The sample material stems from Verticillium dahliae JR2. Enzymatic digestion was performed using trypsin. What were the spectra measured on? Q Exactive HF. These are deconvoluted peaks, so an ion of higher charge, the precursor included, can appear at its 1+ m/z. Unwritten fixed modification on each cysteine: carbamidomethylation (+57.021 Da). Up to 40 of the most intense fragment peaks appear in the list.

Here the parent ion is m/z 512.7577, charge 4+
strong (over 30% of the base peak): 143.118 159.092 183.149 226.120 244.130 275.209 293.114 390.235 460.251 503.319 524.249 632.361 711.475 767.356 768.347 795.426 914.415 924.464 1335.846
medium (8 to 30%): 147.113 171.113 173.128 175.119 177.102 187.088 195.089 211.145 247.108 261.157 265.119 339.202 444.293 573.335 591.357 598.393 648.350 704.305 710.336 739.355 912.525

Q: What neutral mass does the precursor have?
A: The calculation (m/z − 1.00728) × 4 returns 2047.002 Da.

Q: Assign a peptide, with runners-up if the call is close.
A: FGWDTHGLPIEYEIDKK
Reliability: very strong

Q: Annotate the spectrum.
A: y1 147.11 | y2 275.21 | y3 390.24 | y4 503.32 | y5 632.36 | y6 795.43 | y7 924.46 | b8 914.42 | b2-H2O 187.09 | a2 177.10 | internal GL-CO 143.12 | internal GL 171.11 | internal LP-CO 183.15 | internal HG 195.09 | internal LP 211.15 | internal DK 244.13 | internal EY-CO 265.12 | internal EY 293.11 | imm W 159.09

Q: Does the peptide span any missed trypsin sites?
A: The enzyme failed to cut after K16, giving a count of 1.

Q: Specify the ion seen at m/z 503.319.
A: Identity of m/z 503.319: y4 - the last 4 residues (IDKK), charge 1+.